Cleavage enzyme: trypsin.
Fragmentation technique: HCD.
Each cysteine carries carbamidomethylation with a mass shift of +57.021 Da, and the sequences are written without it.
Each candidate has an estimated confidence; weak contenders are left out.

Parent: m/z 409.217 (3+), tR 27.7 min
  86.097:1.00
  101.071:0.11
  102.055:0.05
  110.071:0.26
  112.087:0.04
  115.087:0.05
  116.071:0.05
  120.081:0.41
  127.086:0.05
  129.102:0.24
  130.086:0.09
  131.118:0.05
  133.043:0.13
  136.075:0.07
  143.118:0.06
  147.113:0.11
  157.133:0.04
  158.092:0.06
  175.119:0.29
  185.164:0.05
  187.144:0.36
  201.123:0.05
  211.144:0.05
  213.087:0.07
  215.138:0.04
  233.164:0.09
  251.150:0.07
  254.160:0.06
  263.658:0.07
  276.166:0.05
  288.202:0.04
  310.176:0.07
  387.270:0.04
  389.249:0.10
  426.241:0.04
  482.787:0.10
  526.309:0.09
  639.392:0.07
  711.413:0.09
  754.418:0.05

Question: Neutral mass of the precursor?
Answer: From (m/z − 1.00728) × 3 we get 1224.629 Da.

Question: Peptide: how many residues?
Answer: 10 amino acid residues.

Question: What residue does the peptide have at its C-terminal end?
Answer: Arginine [R].

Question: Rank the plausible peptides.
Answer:
1) TLCPDLHITR, 0.99

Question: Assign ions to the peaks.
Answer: 86.097 imm L/I, 110.071 imm H, 112.087 imm R-NH3, 133.043 imm C(cam), 158.092 y(1)-NH3, 175.119 y(1), 187.144 a(2), 213.087 internal PD, 215.138 b(2), 251.150 internal LH, 263.658 y(4)^2+, 276.166 y(2), 389.249 y(3), 426.241 y(7)^2+, 526.309 y(4), 639.392 y(5), 754.418 y(6)

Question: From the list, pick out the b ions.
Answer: b2.